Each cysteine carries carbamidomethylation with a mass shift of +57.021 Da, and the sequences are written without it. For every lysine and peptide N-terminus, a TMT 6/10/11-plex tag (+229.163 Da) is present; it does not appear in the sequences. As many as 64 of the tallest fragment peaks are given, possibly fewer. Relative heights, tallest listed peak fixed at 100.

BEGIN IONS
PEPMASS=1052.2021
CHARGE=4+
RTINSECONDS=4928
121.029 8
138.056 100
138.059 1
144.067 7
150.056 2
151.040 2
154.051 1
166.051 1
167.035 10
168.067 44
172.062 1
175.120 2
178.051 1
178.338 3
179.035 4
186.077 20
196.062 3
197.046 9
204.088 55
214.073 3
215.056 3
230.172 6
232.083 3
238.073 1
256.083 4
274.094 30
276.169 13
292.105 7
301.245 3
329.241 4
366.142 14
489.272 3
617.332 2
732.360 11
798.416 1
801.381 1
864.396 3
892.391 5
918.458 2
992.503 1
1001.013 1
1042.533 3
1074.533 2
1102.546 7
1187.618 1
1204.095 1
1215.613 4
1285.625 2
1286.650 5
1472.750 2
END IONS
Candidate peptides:
- VCQDCPLLAPLN[Glycan:HexNAc4Hex5NeuAc2]DTR	0.90
Modified residues: an N-glycan of composition HexNAc4Hex5NeuAc2 on N12
Formula: C165[13C]4H278N29[15N]O88S2
Mass error: +1.1 ppm
Explained intensity: 82%
Species: Homo sapiens
What each peak is: HexNAc fragment 138.06 | HexNAc fragment 144.07 | HexNAc-2H2O 168.07 | y(1) 175.12 | HexNAc-H2O 186.08 | HexNAc 204.09 | tag ion 230.17 | NeuAc-H2O 274.09 | y(2) 276.17 | NeuAc 292.11 | a(1) 301.25 | b(1) 329.24 | HexHexNAc 366.14 | b(2) 489.27 | b(3) 617.33 | b(4) 732.36 | a(5) 864.40 | b(5) 892.39 | Y0^2 1001.01 | Y1^2 1102.55 | a(8) 1187.62 | Y2^2 1204.10 | b(8) 1215.61 | b(9) 1286.65

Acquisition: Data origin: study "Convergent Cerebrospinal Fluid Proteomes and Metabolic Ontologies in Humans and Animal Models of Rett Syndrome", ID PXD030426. The study's record names Homo sapiens and Rattus norvegicus. Tissue lysed in 8 M urea Tris buffer with protease and phosphatase inhibitors, trypsin digested overnight, TMT labelled and pooled; analysed on Orbitrap Fusion Lumos. Digested with trypsin. Recorded with HCD fragmentation (instrument: Orbitrap Fusion Lumos).